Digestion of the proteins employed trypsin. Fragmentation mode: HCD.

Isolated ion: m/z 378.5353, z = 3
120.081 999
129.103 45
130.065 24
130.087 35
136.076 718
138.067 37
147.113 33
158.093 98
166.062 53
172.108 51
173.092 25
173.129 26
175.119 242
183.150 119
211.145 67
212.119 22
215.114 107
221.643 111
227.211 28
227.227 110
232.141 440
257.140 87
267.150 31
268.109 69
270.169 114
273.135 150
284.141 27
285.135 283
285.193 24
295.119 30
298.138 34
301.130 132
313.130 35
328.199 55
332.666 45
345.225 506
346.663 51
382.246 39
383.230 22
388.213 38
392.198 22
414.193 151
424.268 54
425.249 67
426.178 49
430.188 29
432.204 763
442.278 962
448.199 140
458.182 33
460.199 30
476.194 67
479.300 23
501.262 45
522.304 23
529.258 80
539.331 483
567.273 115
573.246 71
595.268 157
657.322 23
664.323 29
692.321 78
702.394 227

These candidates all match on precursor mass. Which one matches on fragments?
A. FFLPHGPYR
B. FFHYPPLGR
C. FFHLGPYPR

Answer: B
How many b and y ions match? 1 for A, 13 for B and 3 for C.

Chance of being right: 95%
Peaks accounted for: 120.081 [Imm-F]; 136.076 [Imm-Y]; 158.093 [y1-NH3]; 175.119 [y1]; 183.150 [int. PL-CO]; 211.145 [int. PL]; 215.114 [y2-NH3]; 221.643 [y4^2]; 232.141 [y2]; 257.140 [int. FH-CO]; 267.150 [a2]; 270.169 [y5^2]; 273.135 [int. HY-CO]; 285.135 [int. FH]; 298.138 [b4^2]; 301.130 [int. HY]; 328.199 [y3-NH3]; 345.225 [y3]; 346.663 [b5^2]; 414.193 [b3-H2O]; 424.268 [y4-H2O]; 425.249 [y4-NH3]; 432.204 [b3]; 442.278 [y4]; 448.199 [int. FHY]; 522.304 [y5-NH3]; 539.331 [y5]; 567.273 [a4]; 595.268 [b4]; 664.323 [a5]; 692.321 [b5]; 702.394 [y6]